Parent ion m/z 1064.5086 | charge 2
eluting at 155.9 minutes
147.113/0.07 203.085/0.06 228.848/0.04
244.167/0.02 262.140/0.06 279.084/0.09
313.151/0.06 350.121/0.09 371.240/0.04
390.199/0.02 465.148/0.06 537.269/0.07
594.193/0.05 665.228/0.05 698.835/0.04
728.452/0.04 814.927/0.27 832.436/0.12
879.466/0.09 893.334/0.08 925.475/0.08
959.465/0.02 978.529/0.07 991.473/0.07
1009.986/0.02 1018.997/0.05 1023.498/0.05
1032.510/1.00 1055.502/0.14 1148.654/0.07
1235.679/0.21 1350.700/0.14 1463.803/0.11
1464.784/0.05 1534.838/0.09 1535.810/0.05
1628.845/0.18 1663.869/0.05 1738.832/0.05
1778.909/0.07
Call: MM[+15.9949]ADEALDSGLVSRVFQDK
How sure: toss-up
Competing matches: M[+15.9949]MADEALDSGLVSRVFQDK (toss-up)
Taxon: Mus musculus | Measured neutral mass: 2127.003 Da
Labelled peaks under the best match: y1 (147.113); y2 (262.140); y3 (390.199); y4 (537.269); y7 (879.466); y8 (978.529); y10 (1148.654); y11 (1235.679); y12 (1350.700); y13 (1463.803); y14 (1534.838); y15 (1663.869); y15++ (832.436); y16 (1778.909); y17++ (925.475); b2 (279.084); b3 (350.121); b4 (465.148); b5 (594.193); b6 (665.228); b8 (893.334); b16 (1738.832); precursor-CH4SO++ (1032.510); precursor-H2O++ (1055.502)

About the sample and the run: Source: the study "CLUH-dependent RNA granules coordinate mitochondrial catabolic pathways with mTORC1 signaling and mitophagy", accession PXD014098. Sample organism: Mus musculus. The study asks how the mRNA-binding protein CLUH organises mitochondrial metabolism in liver cells in response to nutrients. Label-free proteomics compared primary hepatocytes from liver-specific Cluh knockout mice and wild-type littermates, under basal glucose-rich medium and after 2 h of HBSS starvation. Protein cleavage by trypsin. Spectra from Q Exactive, fragmentation method HCD.